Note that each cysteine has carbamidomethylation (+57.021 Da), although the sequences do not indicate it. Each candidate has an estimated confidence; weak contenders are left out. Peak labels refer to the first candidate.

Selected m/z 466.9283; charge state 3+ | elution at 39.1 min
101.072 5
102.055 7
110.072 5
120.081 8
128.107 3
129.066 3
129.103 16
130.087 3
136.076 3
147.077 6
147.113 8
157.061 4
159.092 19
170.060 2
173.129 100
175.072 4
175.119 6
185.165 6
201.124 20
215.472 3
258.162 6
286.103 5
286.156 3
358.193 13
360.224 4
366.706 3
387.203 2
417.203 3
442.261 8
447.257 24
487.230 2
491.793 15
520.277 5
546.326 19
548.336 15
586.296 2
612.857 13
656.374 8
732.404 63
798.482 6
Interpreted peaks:
- y9++, 491.793
- y10++, 548.336
- y11++, 612.857
- y8++, 442.261
- y6, 656.374
- E immonium, 102.055
- y1, 175.119
- a2, 147.077
- b3-H2O, 286.103
- b2, 175.072
- b2-H2O, 157.061
- b4, 417.203
Putative IDs:
#1 SSELVARPAELAR (confident)
Chemical formula: C59H103N19O20
Theoretical neutral mass: 1397.7627 Da
Error: +0.3 ppm
Intensity explained: 20%
Backbone bonds with an ion: 6 of 12
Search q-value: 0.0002
Species: Ectocarpus siliculosus
Order not fixed by the main ion series: A6-R7, P8-A12
Probably mixed in: TVWVSGGVK, charge 2, m/z 466.76; its peaks: y1 147.113, b2 201.124, y4 360.224, b3 387.203, y5 447.257, y6 546.326, y7 732.404

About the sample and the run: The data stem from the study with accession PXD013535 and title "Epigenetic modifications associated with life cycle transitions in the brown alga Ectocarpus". Organism(s): Ectocarpus siliculosus. Sample conditions: strain: Ec32; material: histones from isolated nuclei; extract: acid-extracted histones, SDS-PAGE gel band, protease digest. The digestion used trypsin. MS2 spectra: HCD, acquired on Q Exactive HF-X.